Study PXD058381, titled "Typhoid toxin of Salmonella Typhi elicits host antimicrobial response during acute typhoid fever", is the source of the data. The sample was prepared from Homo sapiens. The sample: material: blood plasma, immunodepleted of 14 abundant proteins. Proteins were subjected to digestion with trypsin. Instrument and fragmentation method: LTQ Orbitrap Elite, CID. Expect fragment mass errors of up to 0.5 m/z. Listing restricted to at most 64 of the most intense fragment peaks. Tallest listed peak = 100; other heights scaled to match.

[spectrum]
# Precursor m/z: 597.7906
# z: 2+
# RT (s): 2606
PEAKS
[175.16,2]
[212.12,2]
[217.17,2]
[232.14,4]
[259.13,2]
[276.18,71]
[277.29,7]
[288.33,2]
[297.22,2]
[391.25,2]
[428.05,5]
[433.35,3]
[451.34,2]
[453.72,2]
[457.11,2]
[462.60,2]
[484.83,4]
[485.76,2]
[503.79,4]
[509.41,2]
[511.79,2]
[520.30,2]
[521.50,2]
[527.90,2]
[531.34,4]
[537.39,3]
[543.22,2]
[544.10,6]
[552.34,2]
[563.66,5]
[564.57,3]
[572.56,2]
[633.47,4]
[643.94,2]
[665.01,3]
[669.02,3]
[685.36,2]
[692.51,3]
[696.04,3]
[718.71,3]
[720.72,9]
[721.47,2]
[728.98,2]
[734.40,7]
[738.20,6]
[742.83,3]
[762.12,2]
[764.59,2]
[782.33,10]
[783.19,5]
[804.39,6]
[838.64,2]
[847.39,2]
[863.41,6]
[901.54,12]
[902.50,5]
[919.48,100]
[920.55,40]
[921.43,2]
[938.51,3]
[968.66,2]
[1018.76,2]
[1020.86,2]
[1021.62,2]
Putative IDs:
* [+27.9949]-FRETLEDTR 0.90
Molecular formula: C50H79N15O19
Protein match: Apolipoprotein B-100 (APOB, P04114)
Protein's organism: Homo sapiens
Observed mass: 1193.567 Da
Order not shown by the fragments: F1-R2
Annotation: 175.16 y1; 259.13 y2-NH3; 276.18 y2; 391.25 y3; 520.30 y4; 633.47 y5; 734.40 y6; 804.39 b6; 863.41 y7; 901.54 b7-H2O; 919.48 b7; 920.55 b7 M+1